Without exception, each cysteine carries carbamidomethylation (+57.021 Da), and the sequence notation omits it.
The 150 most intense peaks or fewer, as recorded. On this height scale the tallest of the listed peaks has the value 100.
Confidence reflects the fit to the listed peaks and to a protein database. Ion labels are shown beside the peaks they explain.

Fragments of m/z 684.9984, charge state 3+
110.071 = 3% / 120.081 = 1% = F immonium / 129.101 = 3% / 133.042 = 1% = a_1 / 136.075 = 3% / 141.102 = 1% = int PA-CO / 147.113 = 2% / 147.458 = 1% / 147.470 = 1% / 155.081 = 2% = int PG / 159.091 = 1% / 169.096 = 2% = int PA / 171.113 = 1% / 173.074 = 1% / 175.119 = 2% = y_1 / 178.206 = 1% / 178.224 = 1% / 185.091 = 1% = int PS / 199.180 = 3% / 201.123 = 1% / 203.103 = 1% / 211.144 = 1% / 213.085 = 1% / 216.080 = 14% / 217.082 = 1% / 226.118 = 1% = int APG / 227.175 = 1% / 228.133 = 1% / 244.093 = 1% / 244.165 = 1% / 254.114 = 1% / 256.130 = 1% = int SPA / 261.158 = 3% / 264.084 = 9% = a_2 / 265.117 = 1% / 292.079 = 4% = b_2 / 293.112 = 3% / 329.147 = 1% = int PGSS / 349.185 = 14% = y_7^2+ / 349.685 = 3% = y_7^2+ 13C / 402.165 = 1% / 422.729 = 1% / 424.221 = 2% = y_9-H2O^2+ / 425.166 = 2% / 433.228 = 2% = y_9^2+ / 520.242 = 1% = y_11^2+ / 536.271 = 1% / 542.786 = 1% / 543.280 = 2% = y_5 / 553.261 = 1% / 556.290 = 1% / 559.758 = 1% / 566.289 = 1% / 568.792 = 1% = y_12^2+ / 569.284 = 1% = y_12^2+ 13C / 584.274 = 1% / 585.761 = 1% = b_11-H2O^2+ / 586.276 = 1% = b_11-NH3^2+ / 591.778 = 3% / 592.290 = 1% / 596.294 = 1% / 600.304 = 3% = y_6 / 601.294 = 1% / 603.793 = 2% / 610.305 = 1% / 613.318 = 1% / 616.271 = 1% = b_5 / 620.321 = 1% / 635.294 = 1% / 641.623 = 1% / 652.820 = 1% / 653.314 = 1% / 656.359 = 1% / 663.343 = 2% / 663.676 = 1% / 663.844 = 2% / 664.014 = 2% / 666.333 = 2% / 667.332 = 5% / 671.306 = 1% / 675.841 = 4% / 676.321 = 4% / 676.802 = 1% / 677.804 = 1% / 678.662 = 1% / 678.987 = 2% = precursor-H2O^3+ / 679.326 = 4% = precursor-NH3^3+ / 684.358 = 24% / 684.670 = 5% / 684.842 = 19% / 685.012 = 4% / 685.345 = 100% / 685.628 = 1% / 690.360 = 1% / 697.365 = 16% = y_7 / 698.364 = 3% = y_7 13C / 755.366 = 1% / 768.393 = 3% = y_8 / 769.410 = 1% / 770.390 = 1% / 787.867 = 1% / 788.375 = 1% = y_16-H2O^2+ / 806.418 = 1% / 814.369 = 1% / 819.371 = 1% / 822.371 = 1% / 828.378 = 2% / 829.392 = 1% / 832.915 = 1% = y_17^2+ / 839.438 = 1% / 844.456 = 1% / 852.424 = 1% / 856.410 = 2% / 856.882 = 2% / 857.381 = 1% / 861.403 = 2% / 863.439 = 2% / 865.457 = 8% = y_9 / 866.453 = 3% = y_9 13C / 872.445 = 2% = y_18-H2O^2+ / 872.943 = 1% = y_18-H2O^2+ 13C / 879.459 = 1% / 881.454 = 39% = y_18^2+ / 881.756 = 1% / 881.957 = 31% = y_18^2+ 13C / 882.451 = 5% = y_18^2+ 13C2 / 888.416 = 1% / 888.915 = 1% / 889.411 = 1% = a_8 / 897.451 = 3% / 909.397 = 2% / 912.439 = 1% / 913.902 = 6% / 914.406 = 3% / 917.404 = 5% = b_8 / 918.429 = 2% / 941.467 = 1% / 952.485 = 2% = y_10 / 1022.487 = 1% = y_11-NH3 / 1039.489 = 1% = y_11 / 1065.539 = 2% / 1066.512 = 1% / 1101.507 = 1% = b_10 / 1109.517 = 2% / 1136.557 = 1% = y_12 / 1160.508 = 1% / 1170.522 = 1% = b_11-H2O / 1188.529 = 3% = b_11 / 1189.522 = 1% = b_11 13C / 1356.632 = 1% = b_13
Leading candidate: CMPARPGFPSSPAPGSSPPR (99%)
Elemental formula: C88H137N27O26S2 | Mass error: +3.1 ppm | Explained intensity: 39% | Backbone bonds with an ion: 12 of 19 | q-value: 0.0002 | Measured neutral mass: 2051.973 Da

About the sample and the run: Recorded for this sample: run type: standard; material: synthetic tryptic peptide pool. Tandem mass spectra were obtained on Orbitrap Fusion ETD by means of HCD fragmentation. Material: synthetic peptides.